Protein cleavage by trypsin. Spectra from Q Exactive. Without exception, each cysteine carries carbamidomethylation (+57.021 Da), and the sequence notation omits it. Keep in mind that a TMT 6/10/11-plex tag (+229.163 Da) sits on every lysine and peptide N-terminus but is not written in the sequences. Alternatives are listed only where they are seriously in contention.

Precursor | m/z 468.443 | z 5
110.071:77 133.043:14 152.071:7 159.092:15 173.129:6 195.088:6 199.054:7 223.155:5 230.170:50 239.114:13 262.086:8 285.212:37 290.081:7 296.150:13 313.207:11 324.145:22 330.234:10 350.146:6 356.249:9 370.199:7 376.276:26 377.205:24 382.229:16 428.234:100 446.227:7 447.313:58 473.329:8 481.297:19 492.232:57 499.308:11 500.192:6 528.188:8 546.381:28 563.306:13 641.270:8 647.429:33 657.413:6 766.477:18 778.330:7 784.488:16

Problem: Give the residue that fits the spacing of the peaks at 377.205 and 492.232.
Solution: Here the gap is 115.027, a match for aspartate (D) with its residue mass of 115.027.

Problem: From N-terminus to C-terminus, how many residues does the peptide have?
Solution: 15 residues.

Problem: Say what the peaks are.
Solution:
376.28: y1 +K
447.31: y2 +A
546.38: y3 +V
647.43: y4 +T
784.49: y5 +H
370.20: y13^5
377.21: b1 +M(ox)
492.23: b2 +D
766.48: y5-H2O
428.23: b2-CH4SO
563.31: a3
239.11: internal TH
262.09: internal CE-CO
290.08: internal CE
296.15: internal HW-CO
324.15: internal HW
528.19: internal CETH
110.07: immonium H
133.04: immonium C(cam)
159.09: immonium W
230.17: whole tag

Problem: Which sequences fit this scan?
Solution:
1. M(ox)DVCETHLHWHTVAK, 99%